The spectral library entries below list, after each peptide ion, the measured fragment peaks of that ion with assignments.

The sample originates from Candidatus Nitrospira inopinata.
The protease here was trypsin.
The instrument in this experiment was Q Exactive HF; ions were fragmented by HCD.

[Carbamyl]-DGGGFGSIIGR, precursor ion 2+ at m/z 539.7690
	peak 89.060 1000
	peak 602.363 914 (y6)
	peak 133.086 781
	peak 87.045 542
	peak 104.053 396
	peak 86.097 384 (L/I immonium)
	peak 120.081 366 (F immonium)
	peak 175.119 304 (y1)
	peak 232.141 295 (y2)
	peak 255.073 277 (b3-H2O)
	peak 103.040 250
	peak 330.105 243 (b4)
	peak 749.431 216 (y7)
	peak 273.084 203 (b3)
	peak 159.040 197 (b1)
	peak 177.112 189
	peak 312.094 188 (b4-H2O)
	peak 545.342 176 (y5)
	peak 831.421 167
	peak 806.453 165 (y8)
	peak 345.225 146 (y3)
	peak 216.062 135 (b2)
	peak 587.351 132
	peak 113.060 126
	peak 946.449 124
	peak 86.061 117
	peak 127.087 116
	peak 177.102 114
	peak 920.496 106 (y10)
	peak 88.040 105 (D immonium)
	peak 458.309 105 (y4)
	peak 131.045 105 (a1)
	peak 210.025 104
	peak 516.315 102
	peak 403.231 102
	peak 84.082 95
	peak 99.045 95
	peak 131.071 94
	peak 247.075 92
	peak 129.103 83
	peak 303.424 82
	peak 116.071 79
	peak 219.080 79
	peak 95.050 79
	peak 136.076 78
	peak 511.313 77
	peak 169.134 76
	peak 291.146 74
	peak 201.070 74
	peak 173.056 71
	peak 716.393 71
	peak 111.045 69
	peak 155.071 69
	peak 215.114 62 (y2-NH3)
	peak 287.099 61
	peak 230.078 61
	peak 584.352 57 (y6-H2O)
	peak 227.078 57
	peak 195.123 57
	peak 175.097 56
	peak 172.072 56 (GGG internal)
	peak 178.053 55
	peak 115.087 51
	peak 239.149 51
Conf.: probable